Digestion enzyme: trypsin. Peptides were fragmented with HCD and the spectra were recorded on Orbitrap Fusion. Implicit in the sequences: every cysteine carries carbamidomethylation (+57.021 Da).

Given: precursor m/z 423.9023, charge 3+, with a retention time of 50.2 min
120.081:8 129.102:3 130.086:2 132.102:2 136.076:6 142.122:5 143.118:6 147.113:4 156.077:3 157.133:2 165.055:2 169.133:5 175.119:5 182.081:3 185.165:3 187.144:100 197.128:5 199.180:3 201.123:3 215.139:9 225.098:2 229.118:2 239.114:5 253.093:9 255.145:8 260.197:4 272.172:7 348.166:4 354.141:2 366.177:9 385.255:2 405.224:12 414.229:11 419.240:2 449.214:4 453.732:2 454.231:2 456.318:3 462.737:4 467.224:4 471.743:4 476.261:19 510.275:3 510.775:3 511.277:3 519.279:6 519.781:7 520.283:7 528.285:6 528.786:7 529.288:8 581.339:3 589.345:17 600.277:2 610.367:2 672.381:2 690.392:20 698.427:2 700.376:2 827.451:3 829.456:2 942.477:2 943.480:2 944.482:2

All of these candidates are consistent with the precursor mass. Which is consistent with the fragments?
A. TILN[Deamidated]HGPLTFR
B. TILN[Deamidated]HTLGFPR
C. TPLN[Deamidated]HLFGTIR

B: TILN[Deamidated]HTLGFPR. The b and y ions that match come to 8 for A, 12 for B and 1 for C.

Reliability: very high, 99%
Ion assignments: 120.081 F immonium, 175.119 y1, 187.144 a2, 197.128 b2-H2O, 201.123 internal LN[Deamidated]-CO, 215.139 b2, 225.098 internal N[Deamidated]H-CO, 229.118 internal LN[Deamidated], 239.114 internal HT, 253.093 internal N[Deamidated]H, 255.145 y2-NH3, 272.172 y2, 354.141 internal N[Deamidated]HT, 366.177 internal LN[Deamidated]H, 405.224 y7-H2O^2+, 414.229 y7^2+, 419.240 y3, 462.737 y8-H2O^2+, 467.224 internal LN[Deamidated]HT, 471.743 y8^2+, 476.261 y4, 519.279 y9-H2O^2+, 519.781 y9-H2O^2+ iso1, 520.283 y9-H2O^2+ iso2, 528.285 y9^2+, 528.786 y9^2+ iso1, 529.288 y9^2+ iso2, 589.345 y5, 672.381 y6-H2O, 690.392 y6, 827.451 y7, 942.477 y8, 943.480 y8 iso1, 944.482 y8 iso2